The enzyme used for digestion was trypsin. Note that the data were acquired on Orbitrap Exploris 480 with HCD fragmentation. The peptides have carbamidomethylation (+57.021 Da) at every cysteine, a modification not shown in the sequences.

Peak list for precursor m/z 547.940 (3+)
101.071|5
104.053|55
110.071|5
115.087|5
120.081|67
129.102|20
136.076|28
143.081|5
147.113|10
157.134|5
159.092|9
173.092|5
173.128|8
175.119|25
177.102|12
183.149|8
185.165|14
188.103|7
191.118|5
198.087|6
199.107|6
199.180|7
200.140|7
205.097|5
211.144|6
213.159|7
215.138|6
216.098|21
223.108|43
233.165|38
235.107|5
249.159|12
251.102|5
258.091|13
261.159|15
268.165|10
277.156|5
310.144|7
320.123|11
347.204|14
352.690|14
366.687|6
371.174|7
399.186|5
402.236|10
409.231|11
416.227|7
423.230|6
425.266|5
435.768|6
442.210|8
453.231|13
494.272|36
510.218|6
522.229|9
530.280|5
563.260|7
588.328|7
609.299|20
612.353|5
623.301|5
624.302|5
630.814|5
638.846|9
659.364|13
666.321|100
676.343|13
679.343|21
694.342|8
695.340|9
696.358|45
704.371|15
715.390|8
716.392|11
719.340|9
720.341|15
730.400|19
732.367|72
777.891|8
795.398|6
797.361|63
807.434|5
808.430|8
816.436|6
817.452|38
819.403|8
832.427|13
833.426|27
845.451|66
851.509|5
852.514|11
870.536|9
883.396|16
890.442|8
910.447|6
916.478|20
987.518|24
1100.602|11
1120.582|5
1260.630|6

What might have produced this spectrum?
SYDRPLIMGDFTAR
Est. probability: 99%
Runners-up: nothing close

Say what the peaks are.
{"y6+": 666.32, "b6+": 732.37, "F immonium": 120.08, "b7+": 845.45, "y7+": 797.36, "M immonium": 104.05, "y12++": 696.36, "a2+": 223.11, "a7+": 817.45, "y4+": 494.27, "Y immonium": 136.08, "y1+": 175.12, "y5+": 609.30, "a6+": 704.37, "y3+": 347.20, "int GDF": 320.12, "b4+": 522.23, "y11++": 638.85, "y13++": 777.89, "int PL-CO": 183.15, "b5++": 310.14, "b7++": 423.23, "b6++": 366.69, "y8+": 910.45, "int PL": 211.14, "b2+": 251.10, "int TA": 173.09, "y10+": 1120.58, "y7++": 399.19}
Probably co-isolated: NTAPCIAWAAYHIR (3+, m/z 548.61): b2+ 216.10, y4+ 588.33, y5+ 659.36, y6+ 730.40, y7+ 916.48, y8+ 987.52, y9+ 1100.60, y10+ 1260.63